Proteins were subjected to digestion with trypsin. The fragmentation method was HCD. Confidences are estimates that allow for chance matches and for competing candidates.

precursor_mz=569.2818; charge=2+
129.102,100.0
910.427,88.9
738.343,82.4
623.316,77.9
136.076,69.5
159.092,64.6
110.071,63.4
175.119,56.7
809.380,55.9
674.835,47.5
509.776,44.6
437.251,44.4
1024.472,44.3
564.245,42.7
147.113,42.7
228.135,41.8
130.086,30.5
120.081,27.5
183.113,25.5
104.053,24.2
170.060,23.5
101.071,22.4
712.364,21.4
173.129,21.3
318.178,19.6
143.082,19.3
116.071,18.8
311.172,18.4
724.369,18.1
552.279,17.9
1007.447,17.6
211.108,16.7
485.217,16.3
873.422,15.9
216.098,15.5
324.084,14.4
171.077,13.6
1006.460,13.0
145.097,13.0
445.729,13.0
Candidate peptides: {"INTADADVYR": "very strong, 99%"}
Modifications: none; Elemental formula: C48H76N14O18; Calculated monoisotopic mass: 1136.5462 Da; Mass error: +2.5 ppm; Share of listed intensity explained: 46%; Bond coverage: 8 of 9; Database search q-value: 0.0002
Interpreted peaks: y8+ at 910.427; y6+ at 738.343; y5+ at 623.316; immonium Y at 136.076; y1+ at 175.119; y7+ at 809.380; y3+ at 437.251; y9+ at 1024.472; b2+ at 228.135; b3-H2O+ at 311.172; y4+ at 552.279; y9-NH3+ at 1007.447; b2-NH3+ at 211.108; internal NT at 216.098; y9-H2O+ at 1006.460